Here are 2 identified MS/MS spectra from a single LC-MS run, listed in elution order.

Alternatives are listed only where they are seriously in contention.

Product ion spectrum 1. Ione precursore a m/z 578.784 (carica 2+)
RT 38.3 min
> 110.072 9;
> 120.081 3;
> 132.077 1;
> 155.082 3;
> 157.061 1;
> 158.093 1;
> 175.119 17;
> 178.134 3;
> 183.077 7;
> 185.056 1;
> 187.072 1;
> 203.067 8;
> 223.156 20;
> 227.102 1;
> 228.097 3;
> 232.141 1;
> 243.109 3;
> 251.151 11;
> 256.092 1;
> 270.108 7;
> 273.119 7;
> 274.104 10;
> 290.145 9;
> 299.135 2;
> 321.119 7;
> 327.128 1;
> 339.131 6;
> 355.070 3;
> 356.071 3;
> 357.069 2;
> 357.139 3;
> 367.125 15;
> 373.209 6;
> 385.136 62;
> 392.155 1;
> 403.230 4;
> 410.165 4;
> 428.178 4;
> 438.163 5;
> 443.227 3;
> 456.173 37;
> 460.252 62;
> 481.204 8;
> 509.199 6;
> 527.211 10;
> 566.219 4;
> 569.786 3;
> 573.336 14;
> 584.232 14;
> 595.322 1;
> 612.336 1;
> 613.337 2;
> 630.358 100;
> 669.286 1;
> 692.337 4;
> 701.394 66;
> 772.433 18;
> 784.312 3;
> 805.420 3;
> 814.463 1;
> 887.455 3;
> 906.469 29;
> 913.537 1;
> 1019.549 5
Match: [-17.0265]-QASDAAGLGLDR (confident)
Calculated mass: 1155.5520 Da
Assignments: a2 = 155.082, y1-NH3 = 158.093, y1 = 175.119, b2 = 183.077, internal-SD-H2O = 185.056, internal-DA = 187.072, internal-SD = 203.067, internal-ASD-H2O = 256.092, b3 = 270.108, y2-NH3 = 273.119, internal-ASD = 274.104, y2 = 290.145, a4 = 357.139, b4-H2O = 367.125, b4 = 385.136, y3 = 403.230, a5 = 428.178, b5-H2O = 438.163, y4-NH3 = 443.227, b5 = 456.173, y4 = 460.252, b6-H2O = 509.199, b6 = 527.211, b7-H2O = 566.219, y5 = 573.336, b7 = 584.232, y6-NH3 = 613.337, y6 = 630.358, y7 = 701.394, y8 = 772.433, y9 = 887.455

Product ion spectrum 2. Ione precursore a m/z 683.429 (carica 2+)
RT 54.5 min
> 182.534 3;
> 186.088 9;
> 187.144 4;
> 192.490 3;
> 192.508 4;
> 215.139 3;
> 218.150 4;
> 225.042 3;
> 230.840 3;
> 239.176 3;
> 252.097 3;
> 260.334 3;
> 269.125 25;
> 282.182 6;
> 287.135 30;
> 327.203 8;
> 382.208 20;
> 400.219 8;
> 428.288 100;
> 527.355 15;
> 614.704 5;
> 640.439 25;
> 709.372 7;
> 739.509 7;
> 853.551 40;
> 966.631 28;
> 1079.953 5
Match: ANTLINVIVPLAK (confident)
Calculated mass: 1364.8391 Da
Assignments: b2 = 186.088, internal-TL-CO = 187.144, internal-TL = 215.139, y2 = 218.150, b3-H2O = 269.125, internal-PLA = 282.182, b3 = 287.135, internal-INV = 327.203, b4-H2O = 382.208, b4 = 400.219, y4 = 428.288, y5 = 527.355, y6 = 640.439, y7 = 739.509, y8 = 853.551, y9 = 966.631

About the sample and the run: Species: Homo sapiens. The data were collected using HCD fragmentation.